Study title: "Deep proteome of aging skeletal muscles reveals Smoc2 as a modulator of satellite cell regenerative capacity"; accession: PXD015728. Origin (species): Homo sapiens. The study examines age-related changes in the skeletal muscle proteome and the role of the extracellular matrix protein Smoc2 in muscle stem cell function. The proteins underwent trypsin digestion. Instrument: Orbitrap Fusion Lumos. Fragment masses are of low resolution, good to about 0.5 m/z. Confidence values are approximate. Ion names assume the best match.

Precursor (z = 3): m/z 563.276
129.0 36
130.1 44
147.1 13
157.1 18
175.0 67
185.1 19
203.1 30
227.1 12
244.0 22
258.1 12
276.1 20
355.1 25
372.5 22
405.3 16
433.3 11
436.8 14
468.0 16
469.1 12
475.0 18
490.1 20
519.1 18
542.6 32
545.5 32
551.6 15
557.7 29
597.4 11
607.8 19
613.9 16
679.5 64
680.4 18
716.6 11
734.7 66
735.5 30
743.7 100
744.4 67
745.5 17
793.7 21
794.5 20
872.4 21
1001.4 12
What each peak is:
129.0 → y1-H2O
147.1 → y1
175.0 → a2
185.1 → b2-H2O
203.1 → b2
258.1 → y2-H2O
276.1 → y2
372.5 → y9(3+) or y6(2+)
405.3 → y3
436.8 → y7(2+)
519.1 → y4
679.5 → y11(2+)
743.7 → y12(2+)
744.4 → y6
745.5 → y6+i
793.7 → y13(2+)
872.4 → y7
1001.4 → y8
Match: TTQDQLEKPQNEEK, probability 99%
Mods: none; Molecular formula: C69H114N20O29; Bond coverage: 10 of 13; Protein match: cAMP-dependent protein kinase inhibitor beta (PKIB, Q9C010); Location: 65-78; Taxon: Homo sapiens; Observed mass: 1686.806 Da